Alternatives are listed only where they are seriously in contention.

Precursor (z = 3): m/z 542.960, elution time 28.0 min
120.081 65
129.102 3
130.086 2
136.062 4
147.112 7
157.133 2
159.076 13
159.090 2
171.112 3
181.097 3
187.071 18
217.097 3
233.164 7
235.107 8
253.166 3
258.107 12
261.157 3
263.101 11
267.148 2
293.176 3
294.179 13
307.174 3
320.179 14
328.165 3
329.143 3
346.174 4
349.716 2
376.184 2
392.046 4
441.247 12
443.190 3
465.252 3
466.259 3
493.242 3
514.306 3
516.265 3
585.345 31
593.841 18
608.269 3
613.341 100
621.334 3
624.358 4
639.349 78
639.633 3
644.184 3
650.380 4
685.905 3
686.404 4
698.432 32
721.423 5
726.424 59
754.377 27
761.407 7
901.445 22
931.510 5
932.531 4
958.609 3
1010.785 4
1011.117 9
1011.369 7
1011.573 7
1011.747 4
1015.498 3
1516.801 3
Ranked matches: {"IRGASGALFDPTFFK": "99%"}
PTMs: none
Chemical formula: C77H115N19O20
Calculated monoisotopic mass: 1625.8566 Da
Intensity explained: 75%
Cleavages seen: 7 of 14
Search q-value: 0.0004
Protein: HATPase superfamily protein (CCNA_01083, A0A0H3C7A1)
Position in protein: 471-485
Taxon: Caulobacter vibrioides
Order not shown by the fragments: I1-A7, P11-T12
Ion assignments: {"b7": 613.341, "y5": 639.349, "F immonium": 120.081, "b8": 726.424, "a8": 698.432, "a7": 585.345, "y6": 754.377, "y7": 901.445, "y5²⁺": 320.179, "internal AS": 159.076, "y2": 294.179, "y3": 441.247, "internal FD": 263.101, "internal FD-CO": 235.107, "internal LF-CO": 233.164, "y1": 147.112, "internal PTF": 346.174, "internal PTF-H2O": 328.165, "b7²⁺": 307.174, "internal PTFF": 493.242, "y1-H2O": 129.102, "internal LF": 261.157, "b2-NH3": 253.166, "y5-H2O": 621.334, "internal LFD": 376.184, "y1-NH3": 130.086}

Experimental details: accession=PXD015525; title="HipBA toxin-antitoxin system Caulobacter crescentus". The sample analysed here came from Caulobacter vibrioides NA1000. Experimental condition: strain: NA1000; material: cells; genotype: wild type; time: exponential phase; medium: PYE; extract: SCX fraction, IMAC phosphopeptide enrichment. enzyme=trypsin. Fragmentation was carried out by HCD, with Q Exactive as the instrument.